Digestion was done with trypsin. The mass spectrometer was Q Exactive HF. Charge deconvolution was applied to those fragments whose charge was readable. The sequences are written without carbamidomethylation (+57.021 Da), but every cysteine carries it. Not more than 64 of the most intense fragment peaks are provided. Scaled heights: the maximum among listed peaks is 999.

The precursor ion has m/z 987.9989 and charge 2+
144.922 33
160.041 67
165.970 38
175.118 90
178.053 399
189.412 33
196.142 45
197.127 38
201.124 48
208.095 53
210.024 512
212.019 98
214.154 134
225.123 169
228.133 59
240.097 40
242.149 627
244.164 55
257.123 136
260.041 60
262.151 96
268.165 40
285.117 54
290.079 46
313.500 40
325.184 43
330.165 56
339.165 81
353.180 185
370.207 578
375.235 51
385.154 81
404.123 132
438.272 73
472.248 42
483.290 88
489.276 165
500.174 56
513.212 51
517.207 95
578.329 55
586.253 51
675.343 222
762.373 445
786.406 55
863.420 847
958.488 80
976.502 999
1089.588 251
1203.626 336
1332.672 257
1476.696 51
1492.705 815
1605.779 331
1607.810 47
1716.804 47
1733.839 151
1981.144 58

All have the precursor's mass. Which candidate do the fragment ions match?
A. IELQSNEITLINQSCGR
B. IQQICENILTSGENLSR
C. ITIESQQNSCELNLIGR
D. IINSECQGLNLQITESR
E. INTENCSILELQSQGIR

Final answer: B, IQQICENILTSGENLSR.

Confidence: near certain
Interpreted peaks:
175.118 y(1)
201.124 int(LS)
214.154 a(2)
225.123 b(2)-17
228.133 int(NI)
242.149 b(2)
257.123 int(QQ)
262.151 y(2)
290.079 int(CE)
353.180 b(3)-17
370.207 b(3)
375.235 y(3)
404.123 int(CEN)
472.248 y(4)-17
483.290 b(4)
489.276 y(4)
517.207 int(ICEN)
675.343 y(6)
762.373 y(7)
863.420 y(8)
958.488 y(9)-18
976.502 y(9)
1089.588 y(10)
1203.626 y(11)
1332.672 y(12)
1492.705 y(13)
1605.779 y(14)
1716.804 y(15)-17
1733.839 y(15)